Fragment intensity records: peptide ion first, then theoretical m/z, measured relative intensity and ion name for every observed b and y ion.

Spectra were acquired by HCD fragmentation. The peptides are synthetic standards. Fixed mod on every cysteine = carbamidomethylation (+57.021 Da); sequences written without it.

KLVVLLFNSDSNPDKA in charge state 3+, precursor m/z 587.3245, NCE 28
215.618 6 y4(2+)
218.150 10 y2
242.186 4 b2
333.177 4 y3
333.749 3 b6(2+)
341.255 10 b3
407.283 3 b7(2+)
417.185 3 y8(2+)
430.230 47 y4
440.323 20 b4
464.305 2 b8(2+)
474.207 5 y9(2+)
507.821 6 b9(2+)
544.273 11 y5
547.741 6 y10(2+)
553.407 60 b5
604.283 2 y11(2+)
631.305 27 y6
666.491 100 b6
746.332 25 y7
813.560 30 b7
833.364 39 y8
927.603 8 b8
947.406 34 y9
1014.635 1 b9
1094.475 9 y10
1129.662 1 b10
1216.694 1 b11

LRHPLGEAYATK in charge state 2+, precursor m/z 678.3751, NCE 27
147.113 39 y1
248.160 100 y2
270.192 45 b2
319.198 46 y3
407.251 28 b3
437.748 36 b8(2+)
482.261 12 y4
519.280 65 b9(2+)
553.298 20 y5
554.799 81 b10(2+)
605.322 39 b11(2+)
617.388 19 b5
739.362 15 y7
803.452 29 b7
874.489 34 b8
949.499 32 y9
1037.553 51 b9
1086.558 41 y10
1108.590 80 b10
1209.637 30 b11

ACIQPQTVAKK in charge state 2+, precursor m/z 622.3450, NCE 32
147.113 5 y1
232.075 99 b2
275.208 5 y2
345.159 25 b3
346.245 7 y3
386.240 3 y7(2+)
445.313 3 y4
473.218 5 b4
546.361 6 y5
586.826 6 y10(2+)
674.420 3 y6
771.472 100 y7
899.531 14 y8

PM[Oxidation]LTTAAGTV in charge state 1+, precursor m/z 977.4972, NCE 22
245.095 14 b2
347.193 1 y4
358.180 32 b3
418.230 2 y5
459.227 51 b4
519.277 9 y6
560.275 34 b5
620.325 18 y7
631.312 84 b6
702.349 100 b7
733.409 13 y8
759.371 35 b8
860.418 62 b9
880.444 2 y9

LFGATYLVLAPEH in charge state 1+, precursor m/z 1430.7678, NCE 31
156.077 55 y1
285.119 6 y2
382.172 100 y3
453.209 41 y4
566.293 24 y5
653.329 17 b6
665.362 10 y6
766.413 15 b7
865.482 15 b8

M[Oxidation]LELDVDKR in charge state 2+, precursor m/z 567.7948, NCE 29
175.119 18 y1
261.127 48 b2
303.214 95 y2
373.214 1 y6(2+)
390.169 48 b3
418.241 10 y3
437.735 11 y7(2+)
494.277 5 y8(2+)
503.253 6 b4
517.309 25 y4
618.280 8 b5
632.336 44 y5
717.349 1 b6
745.420 73 y6
832.376 6 b7
874.463 100 y7
987.547 16 y8

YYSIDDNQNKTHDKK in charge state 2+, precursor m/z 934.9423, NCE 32
147.113 19 y1
275.208 100 y2
327.134 91 b2
390.235 29 y3
414.166 74 b3
435.743 9 y7(2+)
527.294 34 y4
628.341 41 y5
671.821 28 y11(2+)
728.363 24 y12(2+)
756.436 19 y6
757.304 10 b6
771.879 88 y13(2+)
853.411 31 y14(2+)
861.890 40 b14(2+)
870.479 16 y7
998.538 10 y8
1112.581 48 y9
1227.608 43 y10
1342.635 81 y11
1455.719 12 y12
1542.751 29 y13
1594.677 24 b13